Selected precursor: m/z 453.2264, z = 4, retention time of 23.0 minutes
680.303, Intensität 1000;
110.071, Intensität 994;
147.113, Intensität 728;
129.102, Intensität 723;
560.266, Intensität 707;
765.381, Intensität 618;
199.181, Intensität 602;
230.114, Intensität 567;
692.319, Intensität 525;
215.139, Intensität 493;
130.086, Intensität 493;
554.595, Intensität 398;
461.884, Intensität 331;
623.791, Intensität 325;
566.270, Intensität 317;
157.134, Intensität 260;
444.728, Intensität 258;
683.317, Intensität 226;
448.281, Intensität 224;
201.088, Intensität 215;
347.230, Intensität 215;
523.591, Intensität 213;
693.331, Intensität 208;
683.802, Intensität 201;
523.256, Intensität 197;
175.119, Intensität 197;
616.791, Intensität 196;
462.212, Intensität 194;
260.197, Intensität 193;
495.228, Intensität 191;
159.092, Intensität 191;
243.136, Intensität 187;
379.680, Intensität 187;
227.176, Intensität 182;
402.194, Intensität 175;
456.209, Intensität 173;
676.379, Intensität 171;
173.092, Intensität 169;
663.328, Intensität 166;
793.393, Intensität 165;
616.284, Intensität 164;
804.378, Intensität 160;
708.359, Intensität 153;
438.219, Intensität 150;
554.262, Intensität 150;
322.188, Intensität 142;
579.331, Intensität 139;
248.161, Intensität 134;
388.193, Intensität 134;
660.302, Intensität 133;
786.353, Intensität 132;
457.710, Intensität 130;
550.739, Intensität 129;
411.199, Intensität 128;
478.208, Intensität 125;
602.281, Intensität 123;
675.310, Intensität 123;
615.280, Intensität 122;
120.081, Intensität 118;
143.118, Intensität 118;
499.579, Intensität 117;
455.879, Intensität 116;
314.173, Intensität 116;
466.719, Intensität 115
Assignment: LEAIHTDHQGEMTSLK
Confidence in the match: near certain, 99%
Mods: none
Calculated mass: 1808.8727 Da
Bond coverage: 12 of 15
Measured neutral mass: 1808.876 Da
Order not fixed by the main ion series: T6-Q9
Identified fragments: 147.113 is y1, 260.197 is y2, 347.230 is y3, 448.281 is y4, 708.359 is y6, 765.381 is y7, 623.791 is y11^2, 692.319 is y12^2, 461.884 is y12^3, 499.579 is y13^3, 566.270 is y15^3, 243.136 is b2, 314.173 is b3, 523.256 is b9^2, 616.284 is b11^2, 411.199 is b11^3, 129.102 is y1-H2O, 130.086 is y1-NH3, 438.219 is y8-H2O^2, 615.280 is y11-NH3^2, 683.317 is y12-H2O^2, 683.802 is y12-NH3^2, 215.139 is a2, 173.092 is internal-EA-CO, 201.088 is internal-EA, 322.188 is internal-AIH, 110.071 is Imm-H, 616.791 is b11^2 isotope

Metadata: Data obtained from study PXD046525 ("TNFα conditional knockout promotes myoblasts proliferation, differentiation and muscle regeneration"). Taxon: Mus musculus. Conditions of this sample: material: primary myoblasts; genotype: floxed control (Tnf flox); time: 2 days differentiation; extract: cytoplasmic protein fraction. The enzyme used for digestion was trypsin. Fragmentation was carried out by HCD, with Orbitrap Exploris 480 as the instrument.